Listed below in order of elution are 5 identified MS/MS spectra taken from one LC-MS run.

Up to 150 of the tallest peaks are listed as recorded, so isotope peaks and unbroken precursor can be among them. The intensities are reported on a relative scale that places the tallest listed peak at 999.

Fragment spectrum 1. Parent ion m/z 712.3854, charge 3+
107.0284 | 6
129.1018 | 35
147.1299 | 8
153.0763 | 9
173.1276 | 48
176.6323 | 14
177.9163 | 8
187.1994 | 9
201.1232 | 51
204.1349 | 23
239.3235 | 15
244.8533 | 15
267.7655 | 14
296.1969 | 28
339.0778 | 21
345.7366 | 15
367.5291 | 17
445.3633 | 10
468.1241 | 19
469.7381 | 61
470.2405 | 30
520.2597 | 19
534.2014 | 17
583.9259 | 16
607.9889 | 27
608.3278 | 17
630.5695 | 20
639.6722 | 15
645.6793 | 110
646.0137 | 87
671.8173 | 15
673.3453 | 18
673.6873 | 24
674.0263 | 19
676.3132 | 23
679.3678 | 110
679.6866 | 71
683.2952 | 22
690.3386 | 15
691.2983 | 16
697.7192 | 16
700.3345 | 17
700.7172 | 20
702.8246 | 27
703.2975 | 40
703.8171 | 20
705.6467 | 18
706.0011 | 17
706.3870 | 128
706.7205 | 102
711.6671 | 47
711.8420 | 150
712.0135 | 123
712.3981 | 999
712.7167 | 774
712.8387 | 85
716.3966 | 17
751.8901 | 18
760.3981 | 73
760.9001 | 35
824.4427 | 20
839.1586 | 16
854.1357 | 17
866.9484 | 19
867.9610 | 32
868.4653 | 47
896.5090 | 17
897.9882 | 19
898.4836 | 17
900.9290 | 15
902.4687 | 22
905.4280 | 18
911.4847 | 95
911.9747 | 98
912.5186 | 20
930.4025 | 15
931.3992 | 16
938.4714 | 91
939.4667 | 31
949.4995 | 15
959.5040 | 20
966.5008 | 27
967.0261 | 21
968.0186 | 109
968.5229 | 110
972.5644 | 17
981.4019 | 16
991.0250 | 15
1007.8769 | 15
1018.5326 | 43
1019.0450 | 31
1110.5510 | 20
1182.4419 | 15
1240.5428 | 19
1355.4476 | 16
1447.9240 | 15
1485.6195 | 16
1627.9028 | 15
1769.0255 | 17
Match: VTLSSKPQALATPNKEEHGK, probability 0.99
Chemical formula: C92H155N27O31
Theoretical neutral mass: 2134.1382 Da
Cleavages seen: 12 of 19
Precursor neutral mass: 2134.134 Da
Order taken from the database: P7-A9, P13-E17, G19-K20
Peak assignments: y1-H2O (129.1018), a2 (173.1276), b2 (201.1232), y2 (204.1349), b3-H2O (296.1969), y8 2+ (469.7381), y8 2+ isotope (470.2405), y9 2+ (520.2597), y17 3+ (607.9889), y17 3+ isotope (608.3278), y18 3+ (645.6793), y18 3+ isotope (646.0137), y19 3+ (679.3678), prec-H2O 3+ (706.3870), prec-H2O 3+ isotope (706.7205), y14-NH3 2+ (751.8901), y14 2+ (760.3981), y14 2+ isotope (760.9001), y15 2+ (824.4427), y16 2+ (867.9610), y16 2+ isotope (868.4653), b17 2+ (897.9882), b17 2+ isotope (898.4836), y17-H2O 2+ (902.4687), y17 2+ (911.4847), b9 (912.5186), y8 (938.4714), y8 isotope (939.4667), y18-NH3 2+ (959.5040), b18 2+ (966.5008), y18 2+ (968.0186), y18 2+ isotope (968.5229), y19 2+ (1018.5326), y10 (1110.5510)

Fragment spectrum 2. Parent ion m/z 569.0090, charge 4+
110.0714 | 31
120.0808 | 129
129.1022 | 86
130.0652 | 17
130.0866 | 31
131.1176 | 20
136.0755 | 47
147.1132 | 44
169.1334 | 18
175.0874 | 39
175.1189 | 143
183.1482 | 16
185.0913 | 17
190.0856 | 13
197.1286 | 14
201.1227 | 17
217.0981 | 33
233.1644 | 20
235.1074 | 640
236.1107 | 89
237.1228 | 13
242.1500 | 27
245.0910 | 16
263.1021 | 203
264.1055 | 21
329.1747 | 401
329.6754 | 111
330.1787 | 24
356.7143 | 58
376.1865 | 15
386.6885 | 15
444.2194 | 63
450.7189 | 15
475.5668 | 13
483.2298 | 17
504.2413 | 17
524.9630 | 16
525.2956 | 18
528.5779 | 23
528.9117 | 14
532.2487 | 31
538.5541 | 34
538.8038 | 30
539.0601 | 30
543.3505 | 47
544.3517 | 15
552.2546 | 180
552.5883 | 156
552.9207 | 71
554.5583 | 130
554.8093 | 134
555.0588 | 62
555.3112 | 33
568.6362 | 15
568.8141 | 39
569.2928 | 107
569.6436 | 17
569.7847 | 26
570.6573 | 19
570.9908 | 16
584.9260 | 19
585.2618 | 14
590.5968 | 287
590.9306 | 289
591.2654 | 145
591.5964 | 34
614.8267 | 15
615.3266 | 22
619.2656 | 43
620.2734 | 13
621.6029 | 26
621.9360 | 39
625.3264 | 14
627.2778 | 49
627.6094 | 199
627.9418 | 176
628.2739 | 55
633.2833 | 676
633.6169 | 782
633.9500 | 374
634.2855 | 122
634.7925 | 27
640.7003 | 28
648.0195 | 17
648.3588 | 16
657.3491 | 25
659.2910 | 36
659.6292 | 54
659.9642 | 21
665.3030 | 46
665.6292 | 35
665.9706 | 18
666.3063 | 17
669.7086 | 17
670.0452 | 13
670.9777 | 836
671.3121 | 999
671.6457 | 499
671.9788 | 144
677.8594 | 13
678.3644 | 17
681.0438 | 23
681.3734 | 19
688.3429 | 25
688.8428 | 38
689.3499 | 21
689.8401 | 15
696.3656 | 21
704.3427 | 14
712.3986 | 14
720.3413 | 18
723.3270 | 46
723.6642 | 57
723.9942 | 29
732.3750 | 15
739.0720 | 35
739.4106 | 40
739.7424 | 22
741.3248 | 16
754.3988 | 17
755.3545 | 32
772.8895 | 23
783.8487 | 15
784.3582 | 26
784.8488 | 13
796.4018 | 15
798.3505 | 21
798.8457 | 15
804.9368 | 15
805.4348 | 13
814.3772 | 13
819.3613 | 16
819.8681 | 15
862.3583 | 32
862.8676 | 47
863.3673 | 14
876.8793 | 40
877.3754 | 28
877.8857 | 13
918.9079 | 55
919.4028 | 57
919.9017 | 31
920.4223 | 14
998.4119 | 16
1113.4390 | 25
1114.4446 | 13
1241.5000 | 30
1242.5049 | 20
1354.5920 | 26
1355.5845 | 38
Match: DFLQDAC[Carbamidomethyl]RGFYQDGRPGDR, probability 0.99
Chemical formula: C96H141N31O32S
Theoretical neutral mass: 2272.0080 Da
Cleavages seen: 11 of 18
Precursor neutral mass: 2272.007 Da
Order taken from the database: D1-F2, C7-F10, G14-R15, P16-D18
Peak assignments: imm. F (120.0808), imm. Y (136.0755), y1 (175.1189), a2 (235.1074), a2 isotope (236.1107), int. LQ (242.1500), b2-H2O (245.0910), b2 (263.1021), b2 isotope (264.1055), y6 2+ (329.1747), y6 2+ isotope (329.6754), y6 2+ 2nd isotope (330.1787), b3 (376.1865), y7 2+ (386.6885), y4 (444.2194), y8 2+ (450.7189), b4 (504.2413), y13 3+ (528.5779), y13 3+ isotope (528.9117), y9 2+ (532.2487), y14 3+ (552.2546), y14 3+ isotope (552.5883), y14 3+ 2nd isotope (552.9207), y15 3+ (590.5968), y15 3+ isotope (590.9306), y15 3+ 2nd isotope (591.2654), y15 3+ 3rd isotope (591.5964), b5 (619.2656), b5 isotope (620.2734), y16 3+ (633.2833), y16 3+ isotope (633.6169), y16 3+ 2nd isotope (633.9500), y16 3+ 3rd isotope (634.2855), y17 3+ (670.9777), y17 3+ isotope (671.3121), y17 3+ 2nd isotope (671.6457), y17 3+ 3rd isotope (671.9788), y13-NH3 2+ (783.8487), y14-NH3 2+ (819.3613), y14-NH3 2+ isotope (819.8681), y15-NH3 2+ (876.8793), y15-NH3 2+ isotope (877.3754), b11-H2O (1355.5845)

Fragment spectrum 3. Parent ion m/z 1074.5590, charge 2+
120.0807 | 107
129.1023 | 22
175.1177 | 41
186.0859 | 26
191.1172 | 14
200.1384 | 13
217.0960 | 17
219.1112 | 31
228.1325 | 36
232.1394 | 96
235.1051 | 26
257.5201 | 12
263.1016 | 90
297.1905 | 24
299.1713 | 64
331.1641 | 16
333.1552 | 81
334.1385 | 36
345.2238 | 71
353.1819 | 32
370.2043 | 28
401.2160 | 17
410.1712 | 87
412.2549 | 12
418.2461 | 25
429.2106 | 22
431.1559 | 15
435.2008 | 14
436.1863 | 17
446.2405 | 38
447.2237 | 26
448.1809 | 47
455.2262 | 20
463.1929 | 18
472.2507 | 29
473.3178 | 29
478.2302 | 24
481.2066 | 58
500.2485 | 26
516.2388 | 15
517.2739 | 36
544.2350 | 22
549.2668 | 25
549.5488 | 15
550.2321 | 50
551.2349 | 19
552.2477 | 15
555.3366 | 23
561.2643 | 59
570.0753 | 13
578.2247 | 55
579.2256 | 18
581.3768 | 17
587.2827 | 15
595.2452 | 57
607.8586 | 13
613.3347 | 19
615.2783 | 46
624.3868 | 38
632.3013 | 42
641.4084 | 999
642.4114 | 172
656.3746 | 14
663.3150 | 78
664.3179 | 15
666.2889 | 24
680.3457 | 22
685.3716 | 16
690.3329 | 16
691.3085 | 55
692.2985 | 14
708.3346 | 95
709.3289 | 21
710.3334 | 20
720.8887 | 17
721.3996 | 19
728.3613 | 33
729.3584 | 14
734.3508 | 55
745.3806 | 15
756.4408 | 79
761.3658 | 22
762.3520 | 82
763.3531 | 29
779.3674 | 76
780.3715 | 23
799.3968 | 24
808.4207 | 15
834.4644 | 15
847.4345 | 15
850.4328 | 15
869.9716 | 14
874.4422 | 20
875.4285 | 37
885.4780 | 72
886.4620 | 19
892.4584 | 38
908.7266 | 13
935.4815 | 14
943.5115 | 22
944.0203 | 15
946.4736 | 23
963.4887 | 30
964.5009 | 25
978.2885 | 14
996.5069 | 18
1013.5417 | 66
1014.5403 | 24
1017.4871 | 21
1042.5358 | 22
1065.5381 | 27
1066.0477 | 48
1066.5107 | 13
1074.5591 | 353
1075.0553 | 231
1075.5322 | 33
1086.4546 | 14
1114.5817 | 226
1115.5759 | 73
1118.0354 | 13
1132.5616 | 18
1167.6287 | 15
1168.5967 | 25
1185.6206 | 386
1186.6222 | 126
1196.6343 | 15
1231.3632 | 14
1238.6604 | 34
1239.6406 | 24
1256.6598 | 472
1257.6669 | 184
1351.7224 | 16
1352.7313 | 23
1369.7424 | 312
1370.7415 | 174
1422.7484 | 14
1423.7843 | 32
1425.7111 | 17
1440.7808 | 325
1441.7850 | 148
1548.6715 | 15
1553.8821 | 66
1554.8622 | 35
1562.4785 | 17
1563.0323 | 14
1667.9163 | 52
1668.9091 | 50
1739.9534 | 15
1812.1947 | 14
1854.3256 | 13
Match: FDFANLALAATQEDPAKLGR, probability 0.99
Chemical formula: C96H150N26O30
Theoretical neutral mass: 2147.1011 Da
Cleavages seen: 17 of 19
Precursor neutral mass: 2147.103 Da
Order taken from the database: F1-D2, P15-A16
Peak assignments: imm. F (120.0807), y1 (175.1177), int. AN (186.0859), int. FA-CO (191.1172), int. AK (200.1384), int. FA (219.1112), int. NL (228.1325), y2 (232.1394), a2 (235.1051), b2 (263.1016), int. PAK (297.1905), int. ANL (299.1713), int. FAN (333.1552), int. DFA (334.1385), y3 (345.2238), b3 (410.1712), int. NLAL (412.2549), int. FANL (446.2405), int. DFAN (448.1809), b4-H2O (463.1929), y4 (473.3178), b4 (481.2066), b5-NH3 (578.2247), b5-NH3 isotope (579.2256), b5 (595.2452), y6-NH3 (624.3868), y6 (641.4084), y6 isotope (642.4114), y13 2+ (685.3716), b6-H2O (690.3329), b6-NH3 (691.3085), b6 (708.3346), y14 2+ (720.8887), y7 (756.4408), b7-H2O (761.3658), b7-NH3 (762.3520), b7-NH3 isotope (763.3531), b7 (779.3674), b7 isotope (780.3715), y16 2+ (834.4644), y17 2+ (869.9716), b8-H2O (874.4422), b8-NH3 (875.4285), y8 (885.4780), b8 (892.4584), y18 2+ (943.5115), y18 2+ isotope (944.0203), b9-NH3 (946.4736), b9 (963.4887), y9-NH3 (996.5069), y9 (1013.5417), y9 isotope (1014.5403), b10-NH3 (1017.4871), prec-H2O 2+ (1065.5381), prec-NH3 2+ (1066.0477), prec 2+ (1074.5591), prec 2+ isotope (1075.0553), y10 (1114.5817), y10 isotope (1115.5759), y11-H2O (1167.6287), y11-NH3 (1168.5967), y11 (1185.6206), y11 isotope (1186.6222), y12-H2O (1238.6604), y12-NH3 (1239.6406), y12 (1256.6598), y12 isotope (1257.6669), y13-H2O (1351.7224), y13-NH3 (1352.7313), y13 (1369.7424), y13 isotope (1370.7415), y14-H2O (1422.7484), y14 (1440.7808), y14 isotope (1441.7850), y15 (1553.8821), y16 (1667.9163), y16 isotope (1668.9091)

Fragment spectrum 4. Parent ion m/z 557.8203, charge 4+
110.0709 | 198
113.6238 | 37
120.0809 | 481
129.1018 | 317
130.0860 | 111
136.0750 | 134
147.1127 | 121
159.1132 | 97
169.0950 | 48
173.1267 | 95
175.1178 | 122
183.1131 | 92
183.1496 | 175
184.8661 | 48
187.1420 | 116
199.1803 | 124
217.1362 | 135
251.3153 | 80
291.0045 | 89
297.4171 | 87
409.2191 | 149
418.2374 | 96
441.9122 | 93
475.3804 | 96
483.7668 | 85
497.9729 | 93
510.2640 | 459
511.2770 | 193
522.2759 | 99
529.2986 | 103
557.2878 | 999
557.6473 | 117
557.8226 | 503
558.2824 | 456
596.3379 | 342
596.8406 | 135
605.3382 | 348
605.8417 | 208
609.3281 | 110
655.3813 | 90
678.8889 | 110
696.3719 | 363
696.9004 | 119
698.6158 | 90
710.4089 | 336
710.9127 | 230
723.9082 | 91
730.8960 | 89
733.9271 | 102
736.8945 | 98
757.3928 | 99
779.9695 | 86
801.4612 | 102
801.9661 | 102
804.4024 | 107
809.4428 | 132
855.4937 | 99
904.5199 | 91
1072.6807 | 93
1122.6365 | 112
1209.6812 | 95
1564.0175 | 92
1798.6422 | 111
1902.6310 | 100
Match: MLALSRHSLLSPLLSVTSFR, probability 0.90
Chemical formula: C100H170N28O27S
Theoretical neutral mass: 2227.2511 Da
Cleavages seen: 9 of 19
Precursor neutral mass: 2227.252 Da
Order taken from the database: M1-H7, S8-L10, P12-L13, S18-F19
Peak assignments: imm. H (110.0709), imm. F (120.0809), y1 (175.1178), a2 (217.1362), y3 (409.2191), y4 (510.2640), b11-H2O 2+ (596.3379), b11-H2O 2+ isotope (596.8406), b11 2+ (605.3382), b11 2+ isotope (605.8417), y5 (609.3281), y6 (696.3719), b13 2+ (710.4089), b13 2+ isotope (710.9127), b15-H2O 2+ (801.4612), b15-H2O 2+ isotope (801.9661), b7 (809.4428), y8-H2O (904.5199), b10 (1122.6365), b11 (1209.6812)

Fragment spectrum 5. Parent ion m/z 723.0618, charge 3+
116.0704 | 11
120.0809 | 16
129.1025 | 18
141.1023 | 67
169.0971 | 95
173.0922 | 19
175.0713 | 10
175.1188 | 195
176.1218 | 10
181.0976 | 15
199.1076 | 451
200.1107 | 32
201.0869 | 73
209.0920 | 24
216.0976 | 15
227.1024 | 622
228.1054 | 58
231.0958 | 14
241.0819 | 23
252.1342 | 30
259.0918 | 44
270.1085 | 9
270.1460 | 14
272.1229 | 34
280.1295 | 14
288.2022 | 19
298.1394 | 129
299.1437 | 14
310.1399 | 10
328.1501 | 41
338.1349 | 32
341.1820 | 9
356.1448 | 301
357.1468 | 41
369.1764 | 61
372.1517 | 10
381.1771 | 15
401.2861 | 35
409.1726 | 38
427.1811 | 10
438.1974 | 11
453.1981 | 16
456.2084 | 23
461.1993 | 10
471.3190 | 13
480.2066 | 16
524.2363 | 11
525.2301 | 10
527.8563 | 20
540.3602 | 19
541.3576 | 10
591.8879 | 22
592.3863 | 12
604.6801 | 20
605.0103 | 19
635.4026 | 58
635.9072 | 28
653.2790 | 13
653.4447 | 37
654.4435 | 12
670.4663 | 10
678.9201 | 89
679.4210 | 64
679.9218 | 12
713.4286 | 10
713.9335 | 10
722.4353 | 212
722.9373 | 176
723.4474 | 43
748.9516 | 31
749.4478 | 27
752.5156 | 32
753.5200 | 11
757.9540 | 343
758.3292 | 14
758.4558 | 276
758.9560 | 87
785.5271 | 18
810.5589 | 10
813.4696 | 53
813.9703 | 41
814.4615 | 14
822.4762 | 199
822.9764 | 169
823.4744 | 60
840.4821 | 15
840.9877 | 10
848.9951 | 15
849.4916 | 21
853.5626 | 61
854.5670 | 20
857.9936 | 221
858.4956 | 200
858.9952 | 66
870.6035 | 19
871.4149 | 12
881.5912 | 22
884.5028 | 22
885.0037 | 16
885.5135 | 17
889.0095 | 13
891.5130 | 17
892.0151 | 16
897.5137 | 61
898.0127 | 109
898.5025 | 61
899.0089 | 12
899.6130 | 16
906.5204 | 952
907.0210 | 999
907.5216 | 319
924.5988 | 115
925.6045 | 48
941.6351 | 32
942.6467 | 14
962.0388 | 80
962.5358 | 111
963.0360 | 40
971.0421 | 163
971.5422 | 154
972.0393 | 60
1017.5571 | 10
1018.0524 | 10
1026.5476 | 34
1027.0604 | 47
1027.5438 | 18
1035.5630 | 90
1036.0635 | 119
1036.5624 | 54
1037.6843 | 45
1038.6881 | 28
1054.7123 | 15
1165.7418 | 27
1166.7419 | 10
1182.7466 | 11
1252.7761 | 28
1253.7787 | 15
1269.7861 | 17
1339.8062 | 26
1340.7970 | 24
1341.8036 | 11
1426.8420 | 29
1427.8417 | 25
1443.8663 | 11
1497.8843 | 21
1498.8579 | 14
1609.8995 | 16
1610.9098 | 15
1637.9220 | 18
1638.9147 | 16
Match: PEEPAEASSSQIATVLRLLR, probability 0.99
Chemical formula: C93H159N27O32
Theoretical neutral mass: 2166.1644 Da
Cleavages seen: 16 of 19
Precursor neutral mass: 2166.164 Da
Order taken from the database: A13-V15, L16-R17
Peak assignments: int. PA-CO (141.1023), int. PA (169.0971), int. AT (173.0922), int. SS (175.0713), y1 (175.1188), y1 isotope (176.1218), a2 (199.1076), a2 isotope (200.1107), int. AE (201.0869), b2-H2O (209.0920), int. SQ (216.0976), b2 (227.1024), b2 isotope (228.1054), int. EE-CO (231.0958), int. EE-H2O (241.0819), int. EE (259.0918), int. AEA (272.1229), int. EPA-H2O (280.1295), y2 (288.2022), int. EPA (298.1394), int. EPA isotope (299.1437), a3 (328.1501), b3-H2O (338.1349), b3 (356.1448), b3 isotope (357.1468), int. PAEA (369.1764), y3 (401.2861), int. EEPA (427.1811), b4 (453.1981), int. PAEAS (456.2084), y8 2+ (471.3190), b5 (524.2363), y9 2+ (527.8563), y4-NH3 (540.3602), y10 2+ (591.8879), y10 2+ isotope (592.3863), y17 3+ (604.6801), y17 3+ isotope (605.0103), y11 2+ (635.4026), y11 2+ isotope (635.9072), b6 (653.2790), y5-NH3 (653.4447), y5-NH3 isotope (654.4435), y5 (670.4663), y12 2+ (678.9201), y12 2+ isotope (679.4210), y12 2+ 2nd isotope (679.9218), y13-H2O 2+ (713.4286), y13-H2O 2+ isotope (713.9335), y14-H2O 2+ (748.9516), y14-H2O 2+ isotope (749.4478), y6-NH3 (752.5156), y6-NH3 isotope (753.5200), y14 2+ (757.9540), y14 2+ isotope (758.4558), y14 2+ 2nd isotope (758.9560), y15-H2O 2+ (813.4696), y15-H2O 2+ isotope (813.9703), y15 2+ (822.4762), y15 2+ isotope (822.9764), y15 2+ 2nd isotope (823.4744), y16-H2O 2+ (848.9951), y16-H2O 2+ isotope (849.4916), y7-NH3 (853.5626), y7-NH3 isotope (854.5670), y16 2+ (857.9936), y16 2+ isotope (858.4956), y16 2+ 2nd isotope (858.9952), y17-H2O 2+ (897.5137), y17-NH3 2+ (898.0127), y17 2+ (906.5204), y17 2+ isotope (907.0210), y17 2+ 2nd isotope (907.5216), y8-NH3 (924.5988), y8-NH3 isotope (925.6045), y8 (941.6351), y8 isotope (942.6467), y18-H2O 2+ (962.0388), y18-NH3 2+ (962.5358), y18-NH3 2+ isotope (963.0360), y18 2+ (971.0421), y18 2+ isotope (971.5422), y18 2+ 2nd isotope (972.0393), y19-H2O 2+ (1026.5476), y19 2+ (1035.5630), y19 2+ isotope (1036.0635), y19 2+ 2nd isotope (1036.5624), y9-NH3 (1037.6843), y9-NH3 isotope (1038.6881), y9 (1054.7123), y10-NH3 (1165.7418), y10-NH3 isotope (1166.7419), y11-NH3 (1252.7761), y11-NH3 isotope (1253.7787), y12-NH3 (1339.8062), y13-NH3 (1426.8420), y13-NH3 isotope (1427.8417), y13 (1443.8663), y14-NH3 (1497.8843)

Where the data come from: Recorded for this sample: run type: standard. Dissociation method: HCD. Sample: chemically synthesised peptides.